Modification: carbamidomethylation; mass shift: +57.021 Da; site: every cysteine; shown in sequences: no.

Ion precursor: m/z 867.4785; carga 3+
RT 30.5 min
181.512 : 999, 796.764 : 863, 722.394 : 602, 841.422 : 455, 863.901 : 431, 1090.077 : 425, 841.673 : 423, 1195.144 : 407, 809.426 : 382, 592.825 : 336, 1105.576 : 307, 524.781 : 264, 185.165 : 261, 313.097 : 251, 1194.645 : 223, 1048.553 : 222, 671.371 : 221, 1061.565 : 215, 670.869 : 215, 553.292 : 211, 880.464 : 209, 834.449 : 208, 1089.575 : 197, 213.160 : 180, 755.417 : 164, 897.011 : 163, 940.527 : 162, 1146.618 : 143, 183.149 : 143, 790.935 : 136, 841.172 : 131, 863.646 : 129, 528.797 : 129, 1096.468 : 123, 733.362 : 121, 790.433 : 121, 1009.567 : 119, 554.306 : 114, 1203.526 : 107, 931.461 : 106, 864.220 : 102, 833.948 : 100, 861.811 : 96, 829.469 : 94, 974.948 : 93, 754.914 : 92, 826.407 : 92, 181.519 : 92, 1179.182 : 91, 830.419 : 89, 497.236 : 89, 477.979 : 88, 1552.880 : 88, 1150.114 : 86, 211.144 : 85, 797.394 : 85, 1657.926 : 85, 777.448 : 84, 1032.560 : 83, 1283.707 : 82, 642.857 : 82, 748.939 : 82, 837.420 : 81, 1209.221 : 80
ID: VLPLGGGDVHPLLQVGPAASPAPGGAPR
Estimated probability: 90%
Lower-ranked matches: none
Modified residues: none | Protein: Uncharacterized protein (CHLRE_02g100950v5, A0A2K3E2A8) | Residues whose order the peaks leave open: V1-L2, P3-L4, G7-V15, P17-A18, P21-A22, P23-R28
Ion assignments: 185.165 -> a2; 213.160 -> b2; 497.236 -> int PLGGGD; 524.781 -> y12(2+); 553.292 -> y13(2+); 554.306 -> y6; 722.394 -> y8; 796.764 -> y26(3+); 809.426 -> y9; 861.811 -> parent-17(3+); 880.464 -> y10; 1032.560 -> y22(2+); 1048.553 -> y12; 1089.575 -> y24(2+); 1090.077 -> y24(2+) iso1; 1105.576 -> y13; 1194.645 -> y26(2+); 1195.144 -> y26(2+) iso1; 1552.880 -> b16

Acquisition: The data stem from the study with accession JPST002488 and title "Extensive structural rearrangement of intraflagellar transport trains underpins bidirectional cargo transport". The sample was taken from Chlamydomonas reinhardtii. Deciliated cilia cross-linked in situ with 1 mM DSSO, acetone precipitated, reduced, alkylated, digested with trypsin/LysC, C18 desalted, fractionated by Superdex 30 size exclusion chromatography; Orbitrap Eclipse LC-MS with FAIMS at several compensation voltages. Sample conditions: strain: CC-4422 (dhc1b-3, mt+); genotype: dhc1b-3 temperature-sensitive dynein-2 heavy chain mutant; material: cilia; treatment: 34 °C for 10 hours, in situ DSSO cross-linking; medium: Tris-acetate-phosphate (TAP); extract: DSSO cross-linked peptides, size exclusion chromatography fraction; fraction: SEC A4. Proteolysis: trypsin. Acquisition instrument: Orbitrap Eclipse.